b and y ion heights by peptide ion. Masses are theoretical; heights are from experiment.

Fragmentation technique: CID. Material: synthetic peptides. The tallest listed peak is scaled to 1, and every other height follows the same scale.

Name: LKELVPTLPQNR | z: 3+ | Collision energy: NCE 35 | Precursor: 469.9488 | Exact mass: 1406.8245
# Ion m/z,norm. int.,assignment
175.119,0.004,y1
186.118,0.005,b3^2
209.114,0.001,y3^2
242.186,0.029,b2
257.640,0.502,y4^2
289.162,0.023,y2
292.194,0.015,b5^2
314.182,0.057,y5^2
340.721,0.019,b6^2
371.229,0.009,b3
391.245,0.053,b7^2
413.233,0.591,y7^2
417.220,0.046,y3
447.787,0.481,b8^2
462.767,0.041,y8^2
484.313,0.057,b4
496.313,0.007,b9^2
514.273,1.000,y4
519.309,0.002,y9^2
560.342,0.004,b10^2
583.381,0.420,b5
617.364,0.006,b11^2
627.357,0.032,y5
680.434,0.005,b6
728.405,0.017,y6
781.482,0.048,b7
825.458,0.017,y7
894.566,0.133,b8

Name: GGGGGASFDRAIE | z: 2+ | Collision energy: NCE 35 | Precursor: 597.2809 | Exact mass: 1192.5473
# Ion m/z,norm. int.,assignment
172.072,0.001,b3
229.093,0.011,b4
261.145,0.076,y2
286.115,0.020,b5
332.182,0.012,y3
357.152,0.064,b6
375.693,0.001,y6^2
419.209,0.003,y7^2
431.694,0.013,b10^2
444.184,0.038,b7
454.727,0.003,y8^2
467.212,0.310,b11^2
483.238,0.002,y9^2
488.283,0.091,y4
511.749,0.023,y10^2
523.754,1.000,b12^2
540.259,0.040,y11^2
568.770,0.007,y12^2
591.252,0.001,b8
603.310,0.088,y5
706.279,0.033,b9
750.378,0.181,y6
837.410,0.338,y7
862.380,0.089,b10
908.447,0.063,y8
933.417,0.405,b11
965.469,0.039,y9
1022.490,0.006,y10
1046.501,0.315,b12
1079.512,0.001,y11

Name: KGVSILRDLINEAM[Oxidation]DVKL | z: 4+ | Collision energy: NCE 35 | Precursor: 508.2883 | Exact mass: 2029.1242
# Ion m/z,norm. int.,assignment
143.100,0.001,b3^2
180.136,0.001,y3^2
186.124,0.001,b2
237.650,0.006,y4^2
243.158,0.009,b5^2
252.169,0.005,b7^3
260.197,0.109,y2
285.192,0.001,b3
290.512,0.002,b8^3
299.700,0.005,b6^2
311.167,0.109,y5^2
346.686,0.109,y6^2
359.265,0.061,y3
365.901,0.032,b10^3
372.224,0.002,b4
377.750,0.010,b7^2
403.915,0.037,b11^3
411.207,0.037,y7^2
435.264,0.010,b8^2
446.930,0.592,b12^3
468.229,0.142,y8^2
470.609,0.663,b13^3
474.292,0.256,y4
485.308,0.024,b5
491.806,0.138,b9^2
519.620,0.140,b14^3
524.771,0.008,y9^2
548.348,0.400,b10^2
553.643,0.004,y14^3
557.963,0.134,b15^3
582.654,0.021,y15^3
590.985,0.159,b16^3
598.392,0.017,b6
605.369,0.203,b11^2
615.677,0.005,y16^3
621.328,0.721,y5
633.684,0.077,b17^3
638.826,0.006,y11^2
669.891,1.000,b12^2
692.365,0.130,y6
705.409,0.288,b13^2
716.877,0.002,y12^2
754.493,0.001,b7
773.419,0.003,y13^2
778.927,0.031,b14^2
821.407,0.031,y7
829.961,0.002,y14^2
836.440,0.116,b15^2
873.477,0.001,y15^2
885.975,0.489,b16^2
935.450,0.012,y8
1095.688,0.001,b10

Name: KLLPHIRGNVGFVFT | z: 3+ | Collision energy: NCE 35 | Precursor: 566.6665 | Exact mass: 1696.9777
# Ion m/z,norm. int.,assignment
178.139,0.001,b3^2
242.186,0.007,b2
267.134,0.206,y2
295.195,0.004,b5^2
351.737,0.002,b6^2
355.270,0.023,b3
366.202,0.013,y3
429.787,0.015,b7^2
452.323,0.009,b4
458.298,0.005,b8^2
498.767,0.008,y9^2
513.271,0.018,y4
515.319,0.013,b9^2
555.309,0.485,y10^2
564.854,0.002,b10^2
570.292,0.003,y5
589.382,0.012,b5
666.899,0.325,b12^2
669.361,0.020,y6
672.365,0.017,y12^2
702.466,0.041,b6
728.907,0.010,y13^2
783.404,0.003,y7
785.449,0.076,y14^2
789.967,1.000,b14^2
840.425,0.004,y8
858.567,0.002,b7
915.589,0.002,b8
996.526,0.002,y9
1029.632,0.001,b9
1109.610,0.003,y10
1128.700,0.001,b10
1185.721,0.001,b11

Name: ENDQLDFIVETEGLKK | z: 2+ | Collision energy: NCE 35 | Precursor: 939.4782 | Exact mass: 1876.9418
# Ion m/z,norm. int.,assignment
275.208,0.028,y2
359.120,0.126,b3
388.292,0.025,y3
445.313,0.181,y4
452.261,0.067,y8^2
487.178,0.052,b4
574.356,0.090,y5
582.337,0.309,y10^2
600.262,0.106,b5
639.851,0.026,y11^2
675.404,0.421,y6
696.393,0.043,y12^2
715.289,0.137,b6
760.422,0.489,y13^2
804.446,0.676,y7
817.935,0.354,y14^2
862.358,0.115,b7
866.425,0.032,b15^2
874.957,0.286,y15^2
903.515,1.000,y8
975.442,0.111,b8
1016.599,0.562,y9
1074.510,0.145,b9
1163.667,0.934,y10
1203.553,0.075,b10
1278.694,0.729,y11
1304.600,0.041,b11
1391.778,0.309,y12
1433.643,0.022,b12
1490.665,0.021,b13
1519.837,0.145,y13
1603.749,0.034,b14
1634.864,0.018,y14
1731.844,0.024,b15

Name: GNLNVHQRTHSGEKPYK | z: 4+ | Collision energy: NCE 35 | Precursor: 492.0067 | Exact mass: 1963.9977
# Ion m/z,norm. int.,assignment
147.113,0.037,y1
172.072,0.567,b2
179.113,0.001,y4^3
204.118,0.029,y3^2
222.127,0.009,y5^3
241.134,0.039,y6^3
268.166,0.217,y4^2
270.145,0.004,y7^3
285.156,0.227,b3
307.167,0.005,b8^3
310.176,0.024,y2
318.167,0.009,b6^2
332.687,0.006,y5^2
349.514,0.005,y9^3
361.198,0.027,y6^2
382.196,0.321,b7^2
399.199,0.062,b4
401.547,0.141,y10^3
404.714,0.628,y7^2
407.229,0.298,y3
434.553,0.072,b12^3
444.234,0.517,y11^3
460.246,0.116,b8^2
477.568,0.054,b13^3
489.920,0.006,y12^3
498.267,0.048,b5
510.770,0.139,b9^2
520.266,0.214,b14^3
535.324,0.124,y4
552.617,0.044,b15^3
579.300,0.287,b10^2
601.817,1.000,y10^2
606.971,0.854,b16^3
622.816,0.023,b11^2
635.326,0.710,b6
636.666,0.202,y16^3
651.327,0.090,b12^2
664.366,0.085,y5
665.847,0.228,y11^2
715.848,0.127,b13^2
721.388,0.095,y6
734.376,0.180,y12^2
763.385,0.042,b7
779.895,0.056,b14^2
808.420,0.098,y7
828.422,0.003,b15^2
840.932,0.007,y14^2
919.486,0.002,b8
945.479,0.007,y8
1020.533,0.001,b9
1046.526,0.006,y9
1202.628,0.001,y10

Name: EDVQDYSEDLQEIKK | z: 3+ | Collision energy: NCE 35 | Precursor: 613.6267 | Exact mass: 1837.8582
# Ion m/z,norm. int.,assignment
245.077,0.010,b2
259.171,0.001,y4^2
275.208,0.002,y2
323.200,0.003,y5^2
344.145,0.006,b3
379.742,0.007,y6^2
388.292,0.003,y3
437.256,0.014,y7^2
472.204,0.001,b4
501.777,0.025,y8^2
517.334,0.001,y4
545.293,0.222,y9^2
587.231,0.006,b5
626.825,0.163,y10^2
645.393,0.001,y5
684.338,1.000,y11^2
748.367,0.621,y12^2
750.294,0.007,b6
758.477,0.003,y6
797.902,0.076,y13^2
846.884,0.001,b14^2
855.415,0.006,y14^2
873.504,0.001,y7
966.369,0.001,b8
1002.547,0.002,y8
1081.396,0.001,b9
1089.579,0.001,y9
1451.581,0.001,b12

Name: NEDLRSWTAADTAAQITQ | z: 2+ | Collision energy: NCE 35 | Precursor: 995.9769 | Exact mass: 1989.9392
# Ion m/z,norm. int.,assignment
359.120,0.036,b3
361.208,0.036,y3
472.204,0.047,b4
489.267,0.086,y4
560.304,0.051,y5
628.305,0.125,b5
630.286,0.031,b11^2
631.341,0.027,y6
680.810,0.036,b12^2
715.337,0.098,b6
716.329,0.076,b13^2
732.389,0.072,y7
751.847,0.060,b14^2
760.379,0.035,y14^2
815.876,0.260,b15^2
847.416,0.104,y8
872.418,1.000,b16^2
874.434,0.086,y16^2
901.416,0.401,b7
918.453,0.110,y9
922.942,0.522,b17^2
938.955,0.046,y17^2
1002.464,0.087,b8
1073.501,0.294,b9
1090.537,0.096,y11
1144.538,0.411,b10
1259.565,0.247,b11
1276.617,0.026,y12
1360.613,0.154,b12
1363.649,0.047,y13
1431.650,0.268,b13
1502.687,0.267,b14
1519.750,0.028,y14
1630.746,0.163,b15
1632.834,0.051,y15
1743.830,0.070,b16
1747.861,0.017,y16
1844.877,0.010,b17

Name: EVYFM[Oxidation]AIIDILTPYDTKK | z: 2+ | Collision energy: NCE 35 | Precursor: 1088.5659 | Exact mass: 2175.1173
# Ion m/z,norm. int.,assignment
376.255,0.136,y3
392.182,0.016,b3
491.282,0.044,y4
539.250,0.027,b4
597.324,0.016,y10^2
653.866,0.012,y11^2
654.346,0.020,y5
686.285,0.044,b5
710.408,0.018,y12^2
745.927,0.011,y13^2
751.398,1.000,y6
757.323,0.127,b6
819.445,0.059,y14^2
852.446,0.881,y7
870.407,0.288,b7
892.979,0.158,y15^2
965.530,0.572,y8
974.510,0.202,y16^2
983.491,0.217,b8
1015.513,0.055,b17^2
1024.045,0.038,y17^2
1078.614,0.408,y9
1098.518,0.115,b9
1193.641,0.737,y10
1211.602,0.233,b10
1306.725,0.849,y11
1324.686,0.150,b11
1419.809,0.275,y12
1425.733,0.139,b12
1490.846,0.247,y13
1522.786,0.009,b13
1637.882,0.089,y14
1685.849,0.004,b14
1784.950,0.018,y15
1800.876,0.012,b15
1901.924,0.028,b16

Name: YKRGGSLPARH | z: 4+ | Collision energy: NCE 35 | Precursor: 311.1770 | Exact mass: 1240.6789
# Ion m/z,norm. int.,assignment
128.410,0.001,y3^3
150.094,0.001,b3^3
156.077,0.255,y1
169.101,0.008,b4^3
198.455,0.004,y5^3
217.119,0.103,b6^3
224.637,0.012,b3^2
240.638,0.601,y4^2
246.473,0.022,y7^3
253.148,0.022,b4^2
254.813,0.008,b7^3
265.480,0.004,y8^3
281.658,0.028,b5^2
287.164,0.018,b8^3
292.166,0.015,b2
297.180,0.043,y5^2
310.843,0.002,b9^3
312.178,0.004,y2
317.514,0.024,y9^3
325.174,0.231,b6^2
340.696,0.004,y6^2
360.212,0.340,y10^3
362.877,1.000,b10^3
369.206,0.170,y7^2
381.716,0.637,b7^2
383.215,0.241,y3
397.717,0.012,y8^2
430.243,0.030,b8^2
448.267,0.012,b3
465.761,0.033,b9^2
475.768,0.009,y9^2
480.268,0.273,y4
505.288,0.002,b4
562.310,0.011,b5
649.342,0.001,b6
762.426,0.003,b7

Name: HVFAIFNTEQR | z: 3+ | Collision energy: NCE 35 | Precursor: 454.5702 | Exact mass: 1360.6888
# Ion m/z,norm. int.,assignment
152.092,0.001,y2^2
175.119,0.031,y1
192.605,0.001,b3^2
216.614,0.013,y3^2
228.124,0.007,b4^2
237.135,0.062,b2
267.138,0.038,y4^2
284.666,0.048,b5^2
303.178,0.121,y2
324.159,0.132,y5^2
358.200,0.242,b6^2
384.203,0.029,b3
397.693,0.203,y6^2
415.221,0.102,b7^2
432.220,0.199,y3
454.235,0.001,y7^2
455.240,0.132,b4
465.745,0.171,b8^2
530.267,0.050,b9^2
533.268,0.157,y4
563.288,0.004,y9^2
568.324,1.000,b5
594.296,0.040,b10^2
647.311,0.182,y5
715.393,0.219,b6
794.379,0.049,y6
829.436,0.086,b7
907.463,0.001,y7
930.483,0.003,b8
1059.526,0.001,b9
1187.584,0.001,b10

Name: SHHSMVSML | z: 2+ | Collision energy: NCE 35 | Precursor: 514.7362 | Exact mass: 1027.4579
# Ion m/z,norm. int.,assignment
225.098,0.012,b2
263.142,0.063,y2
340.153,0.006,b6^2
350.174,0.062,y3
362.157,0.012,b3
383.669,0.045,b7^2
402.691,0.046,y7^2
449.189,1.000,b8^2
449.189,1.000,b4
449.243,1.000,y4
471.220,0.015,y8^2
580.230,0.036,b5
580.283,0.036,y5
667.315,0.004,y6
679.298,0.181,b6
766.330,0.076,b7
804.374,0.013,y7
897.371,0.047,b8

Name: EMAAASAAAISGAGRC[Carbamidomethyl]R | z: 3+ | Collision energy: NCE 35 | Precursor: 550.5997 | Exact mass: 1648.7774
# Ion m/z,norm. int.,assignment
168.078,0.001,y2^2
175.119,0.003,y1
246.129,0.003,y3^2
261.090,0.015,b2
274.640,0.004,y4^2
310.158,0.001,y5^2
332.127,0.007,b3
335.150,0.002,y2
338.669,0.019,y6^2
382.185,0.023,y7^2
403.165,0.011,b4
438.727,0.026,y8^2
474.202,0.055,b5
474.246,0.055,y9^2
491.251,0.003,y3
509.764,0.083,y10^2
545.283,0.177,y11^2
561.234,0.003,b6
588.799,0.971,y12^2
619.309,0.002,y5
624.317,1.000,y13^2
632.271,0.005,b7
658.325,0.005,b15^2
659.836,0.340,y14^2
676.331,0.004,y6
695.354,0.337,y15^2
703.308,0.004,b8
760.875,0.011,y16^2
763.363,0.002,y7
774.345,0.003,b9
876.447,0.001,y8
974.461,0.001,b11